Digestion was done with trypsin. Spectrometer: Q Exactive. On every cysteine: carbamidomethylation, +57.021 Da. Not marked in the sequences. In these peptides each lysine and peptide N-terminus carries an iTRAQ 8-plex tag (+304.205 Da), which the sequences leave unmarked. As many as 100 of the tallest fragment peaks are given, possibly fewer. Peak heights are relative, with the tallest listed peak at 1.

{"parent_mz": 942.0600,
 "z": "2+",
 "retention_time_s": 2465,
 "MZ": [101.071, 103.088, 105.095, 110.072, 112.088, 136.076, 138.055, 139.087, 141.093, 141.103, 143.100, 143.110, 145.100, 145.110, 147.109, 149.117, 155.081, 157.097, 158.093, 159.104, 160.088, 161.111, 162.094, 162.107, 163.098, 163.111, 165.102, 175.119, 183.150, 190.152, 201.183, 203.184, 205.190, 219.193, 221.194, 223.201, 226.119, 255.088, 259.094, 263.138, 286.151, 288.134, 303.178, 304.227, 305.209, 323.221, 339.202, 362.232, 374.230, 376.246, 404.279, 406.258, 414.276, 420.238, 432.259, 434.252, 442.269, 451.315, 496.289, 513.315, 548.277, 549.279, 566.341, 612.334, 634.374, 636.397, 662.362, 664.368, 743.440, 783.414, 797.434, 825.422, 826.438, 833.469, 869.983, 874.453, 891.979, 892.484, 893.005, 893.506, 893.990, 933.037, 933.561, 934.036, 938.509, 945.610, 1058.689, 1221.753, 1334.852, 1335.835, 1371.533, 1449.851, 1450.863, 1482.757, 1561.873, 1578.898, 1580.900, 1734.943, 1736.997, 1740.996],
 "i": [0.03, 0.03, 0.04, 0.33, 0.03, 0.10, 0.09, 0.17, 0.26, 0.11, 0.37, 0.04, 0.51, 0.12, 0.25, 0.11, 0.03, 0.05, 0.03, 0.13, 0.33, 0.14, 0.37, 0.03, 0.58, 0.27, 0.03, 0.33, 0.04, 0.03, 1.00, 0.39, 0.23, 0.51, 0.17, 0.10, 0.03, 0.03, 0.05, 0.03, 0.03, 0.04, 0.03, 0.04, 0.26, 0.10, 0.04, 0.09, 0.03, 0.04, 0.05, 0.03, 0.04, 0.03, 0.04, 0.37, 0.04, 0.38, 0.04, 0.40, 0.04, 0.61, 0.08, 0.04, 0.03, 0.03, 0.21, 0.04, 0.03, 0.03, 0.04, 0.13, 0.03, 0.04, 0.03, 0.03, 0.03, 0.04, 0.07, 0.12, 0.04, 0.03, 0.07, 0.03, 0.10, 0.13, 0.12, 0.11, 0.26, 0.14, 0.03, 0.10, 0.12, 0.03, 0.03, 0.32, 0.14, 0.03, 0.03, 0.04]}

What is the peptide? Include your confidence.
1) EDLYLKPIQR | 99%

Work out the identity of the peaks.
* 101.071 = imm(Q)
* 112.088 = imm(R-NH3)
* 136.076 = imm(Y)
* 158.093 = y1-NH3
* 175.119 = y1
* 286.151 = y2-NH3
* 303.178 = y2
* 305.209 = tag ion
* 339.202 = internal-PIQ
* 406.258 = a1
* 434.252 = b1
* 496.289 = y4-NH3
* 513.315 = y4
* 549.279 = b2
* 634.374 = a3
* 662.362 = b3
* 797.434 = a4
* 825.422 = b4
* 933.037 = p-H2O^2
* 933.561 = p-NH3^2
* 938.509 = b5
* 945.610 = y5
* 1058.689 = y6
* 1221.753 = y7
* 1334.852 = y8
* 1449.851 = y9
* 1450.863 = b7-NH3

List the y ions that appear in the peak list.
y1, y2, y4, y5, y6, y7, y8 and y9.